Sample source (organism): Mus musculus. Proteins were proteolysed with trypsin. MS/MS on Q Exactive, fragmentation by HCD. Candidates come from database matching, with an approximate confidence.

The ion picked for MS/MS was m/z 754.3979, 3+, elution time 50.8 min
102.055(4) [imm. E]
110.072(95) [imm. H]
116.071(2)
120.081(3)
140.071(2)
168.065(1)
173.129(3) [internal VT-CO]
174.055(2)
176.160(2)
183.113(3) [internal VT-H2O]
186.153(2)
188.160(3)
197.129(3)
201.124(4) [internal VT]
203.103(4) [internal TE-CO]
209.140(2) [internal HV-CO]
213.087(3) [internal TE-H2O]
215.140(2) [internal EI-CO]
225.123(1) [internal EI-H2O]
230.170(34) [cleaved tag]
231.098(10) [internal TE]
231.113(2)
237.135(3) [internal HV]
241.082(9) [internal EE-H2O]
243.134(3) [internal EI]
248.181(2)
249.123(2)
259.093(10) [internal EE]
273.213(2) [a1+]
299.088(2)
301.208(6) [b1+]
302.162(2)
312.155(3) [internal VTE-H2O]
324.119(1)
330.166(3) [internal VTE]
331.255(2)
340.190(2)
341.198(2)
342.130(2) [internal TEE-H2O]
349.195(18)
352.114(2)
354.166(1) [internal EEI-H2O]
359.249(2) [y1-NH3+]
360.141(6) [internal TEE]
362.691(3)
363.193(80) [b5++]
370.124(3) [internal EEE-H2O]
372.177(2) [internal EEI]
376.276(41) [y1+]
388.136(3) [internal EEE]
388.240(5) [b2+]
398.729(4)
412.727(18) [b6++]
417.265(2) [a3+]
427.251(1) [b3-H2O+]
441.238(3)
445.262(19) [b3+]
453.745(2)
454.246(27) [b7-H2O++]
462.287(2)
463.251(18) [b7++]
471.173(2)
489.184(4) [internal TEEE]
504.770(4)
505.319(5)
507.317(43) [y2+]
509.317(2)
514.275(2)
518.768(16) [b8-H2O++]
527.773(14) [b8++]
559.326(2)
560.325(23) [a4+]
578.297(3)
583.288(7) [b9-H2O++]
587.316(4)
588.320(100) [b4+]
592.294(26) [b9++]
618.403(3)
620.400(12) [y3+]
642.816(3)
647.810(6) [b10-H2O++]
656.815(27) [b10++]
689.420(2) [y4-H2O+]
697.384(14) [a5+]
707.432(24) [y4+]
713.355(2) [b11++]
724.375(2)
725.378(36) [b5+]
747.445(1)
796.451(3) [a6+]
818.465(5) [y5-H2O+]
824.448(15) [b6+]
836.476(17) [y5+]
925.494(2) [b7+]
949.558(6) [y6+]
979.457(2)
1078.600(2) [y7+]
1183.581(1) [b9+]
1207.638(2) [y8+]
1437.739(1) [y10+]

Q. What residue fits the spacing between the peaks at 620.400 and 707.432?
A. gap=87.032; residue=serine (S); residue mass=87.032

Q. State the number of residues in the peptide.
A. Residue count: 16.

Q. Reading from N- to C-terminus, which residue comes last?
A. K = lysine.

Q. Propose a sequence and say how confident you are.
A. [+229.1629]-ASGE[+14.0157]HVTEEEIESLMK[+229.1629]
Assignment confidence: 90%

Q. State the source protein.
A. Troponin C, skeletal muscle (Tnnc2, P20801), residues 122 to 137.

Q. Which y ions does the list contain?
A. y1, y2, y3, y4, y5, y6, y7, y8 and y10.